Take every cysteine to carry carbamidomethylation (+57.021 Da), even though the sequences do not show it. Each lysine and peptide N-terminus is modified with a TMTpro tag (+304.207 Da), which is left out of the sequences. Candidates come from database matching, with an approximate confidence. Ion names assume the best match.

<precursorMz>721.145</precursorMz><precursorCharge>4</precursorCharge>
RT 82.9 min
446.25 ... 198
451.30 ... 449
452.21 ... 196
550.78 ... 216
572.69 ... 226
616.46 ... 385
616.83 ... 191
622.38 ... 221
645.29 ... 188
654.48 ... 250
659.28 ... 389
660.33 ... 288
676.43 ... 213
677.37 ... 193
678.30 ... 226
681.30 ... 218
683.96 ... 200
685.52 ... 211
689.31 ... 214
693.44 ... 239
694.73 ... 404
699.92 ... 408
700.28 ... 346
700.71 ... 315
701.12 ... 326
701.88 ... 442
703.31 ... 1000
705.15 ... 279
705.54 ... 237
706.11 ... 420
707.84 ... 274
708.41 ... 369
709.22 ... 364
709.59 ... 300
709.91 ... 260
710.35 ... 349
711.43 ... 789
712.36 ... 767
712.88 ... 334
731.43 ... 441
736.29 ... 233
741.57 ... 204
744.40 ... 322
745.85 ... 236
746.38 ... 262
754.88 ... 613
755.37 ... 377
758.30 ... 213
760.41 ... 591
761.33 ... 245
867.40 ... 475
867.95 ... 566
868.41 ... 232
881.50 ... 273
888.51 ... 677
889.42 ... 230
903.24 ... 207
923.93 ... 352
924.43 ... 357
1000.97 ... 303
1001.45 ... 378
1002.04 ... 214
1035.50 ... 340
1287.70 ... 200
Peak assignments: 616.46: b3, 654.48: b9^2+, 659.28: y5, 744.40: b4, 746.38: b12-NH3^2+ or b12-H2O^2+, 754.88: b12^2+, 760.41: y6, 761.33: y6 isotope, 867.95: b14^2+, 881.50: b5, 888.51: y7, 889.42: y7 isotope, 903.24: b22^3+, 924.43: b15^2+, 1001.45: y18^2+, 1035.50: y8
Top hit: VIVQHPETVGSGPQLFQTFTVHR
Match confidence: 0.99
Modifications: only the fixed ones; Calculated mass: 2880.5571 Da; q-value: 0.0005; Precursor neutral mass: 2880.551 Da

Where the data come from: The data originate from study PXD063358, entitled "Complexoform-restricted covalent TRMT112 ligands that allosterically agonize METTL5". The sample was sourced from Homo sapiens. Sample details: strain: Ramos; material: cells; extract: streptavidin enrichment of probe-labelled proteins (protein-directed ABPP); method: TMT multiplex, MS3, Orbitrap; multiplexed conditions: DMSO or competitors FWG-1A, FWG-1B, FWG-2A, FWG-2B (50 µM, 3 h) followed by alkyne probes FWG-3A, FWG-3B, FWG-4A, FWG-4B (10 µM, 1 h); fraction: 09. The protease here was trypsin. Ion dissociation was performed by CID. MS2 resolution: low (0.5 m/z tolerance).